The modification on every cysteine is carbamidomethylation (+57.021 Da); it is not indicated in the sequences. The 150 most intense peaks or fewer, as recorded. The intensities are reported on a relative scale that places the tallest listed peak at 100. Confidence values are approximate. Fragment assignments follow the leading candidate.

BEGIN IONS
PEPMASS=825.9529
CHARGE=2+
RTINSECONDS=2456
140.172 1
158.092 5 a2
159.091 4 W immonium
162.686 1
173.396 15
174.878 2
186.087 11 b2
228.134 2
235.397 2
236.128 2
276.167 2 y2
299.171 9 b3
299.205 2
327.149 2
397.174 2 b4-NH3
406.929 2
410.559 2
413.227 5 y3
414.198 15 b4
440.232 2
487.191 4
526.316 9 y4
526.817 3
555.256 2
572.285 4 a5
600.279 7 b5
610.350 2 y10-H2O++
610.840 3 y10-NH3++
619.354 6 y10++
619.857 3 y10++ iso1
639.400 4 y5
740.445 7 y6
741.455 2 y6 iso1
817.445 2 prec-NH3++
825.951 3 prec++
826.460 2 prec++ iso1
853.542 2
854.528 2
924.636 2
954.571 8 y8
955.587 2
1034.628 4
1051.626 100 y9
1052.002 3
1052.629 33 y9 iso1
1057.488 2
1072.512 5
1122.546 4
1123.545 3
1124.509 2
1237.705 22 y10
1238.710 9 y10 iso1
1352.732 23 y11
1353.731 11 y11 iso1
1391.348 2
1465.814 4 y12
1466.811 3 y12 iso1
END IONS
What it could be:
#1 NALDWPTLTLLHTR	0.99
Formula: C75H119N21O21 | Intensity explained: 80% | Cleavages seen: 10 of 13 | Organism: Ferrimicrobium acidiphilum | Neutral mass: 1649.891 Da | Order not shown by the fragments: N1-A2, T7-L8, T13-R14

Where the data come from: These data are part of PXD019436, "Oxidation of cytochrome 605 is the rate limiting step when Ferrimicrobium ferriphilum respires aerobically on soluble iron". This one is from Ferrimicrobium acidiphilum DSM 19497. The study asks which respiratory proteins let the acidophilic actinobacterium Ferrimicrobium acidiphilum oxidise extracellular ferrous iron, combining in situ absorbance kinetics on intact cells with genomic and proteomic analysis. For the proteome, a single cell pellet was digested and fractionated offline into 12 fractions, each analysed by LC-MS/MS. The sample: run type: fraction series; strain: DSM 19497; material: cells; fraction: basic reverse phase fraction 04. Digestion protease: trypsin. Which instrument and fragmentation? Orbitrap Fusion and HCD.